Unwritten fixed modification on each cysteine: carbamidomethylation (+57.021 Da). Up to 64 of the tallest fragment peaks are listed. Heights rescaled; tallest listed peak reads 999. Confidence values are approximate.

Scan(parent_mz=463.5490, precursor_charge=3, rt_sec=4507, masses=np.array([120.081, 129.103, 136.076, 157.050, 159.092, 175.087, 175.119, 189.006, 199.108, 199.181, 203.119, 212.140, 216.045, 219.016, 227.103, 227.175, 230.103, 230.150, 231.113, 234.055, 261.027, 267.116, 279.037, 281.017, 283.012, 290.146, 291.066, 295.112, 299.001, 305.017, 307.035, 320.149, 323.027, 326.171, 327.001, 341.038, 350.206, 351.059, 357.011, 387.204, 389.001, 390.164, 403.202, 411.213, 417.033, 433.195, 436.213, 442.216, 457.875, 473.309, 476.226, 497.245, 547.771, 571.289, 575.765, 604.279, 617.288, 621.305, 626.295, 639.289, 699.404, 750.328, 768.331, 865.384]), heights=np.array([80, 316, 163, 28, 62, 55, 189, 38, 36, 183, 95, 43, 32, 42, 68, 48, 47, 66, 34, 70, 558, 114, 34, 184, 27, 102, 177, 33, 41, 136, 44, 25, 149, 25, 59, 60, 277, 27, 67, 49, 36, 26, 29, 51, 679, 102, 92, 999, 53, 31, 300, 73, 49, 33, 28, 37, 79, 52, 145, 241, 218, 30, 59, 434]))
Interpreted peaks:
mz,ion
175.119,y1 +R
290.146,y2 +D
476.226,y3 +W
639.289,y4 +Y
320.149,y4^2
768.331,y5 +E
865.384,y6 +P
433.195,y6^2
497.245,y7^2 +K
547.771,y8^2 +T
295.112,b2 +M(+15.99)F
621.305,b5 +TKP
230.103,y3-NH3^2
750.328,y5-H2O
231.113,b2-CH4SO
604.279,b5-NH3
267.116,a2
442.216,p-CH4SO^3
457.875,p-NH3^3
390.164,int. PEY
120.081,imm. F
136.076,imm. Y
159.092,imm. W
ID: M(+15.99)FTKPEYWDR, 99%
PTMs: oxidation on M1
Monoisotopic mass: 1387.6231 Da
Bonds covered: 8 of 9
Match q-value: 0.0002
Precursor neutral mass: 1387.625 Da
Residues the ladder does not order: M1-F2

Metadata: The sample was prepared from Saccharomyces cerevisiae. Peptides were produced with trypsin as the protease. The peptide ions were fragmented by HCD; the mass spectrometer was Q Exactive.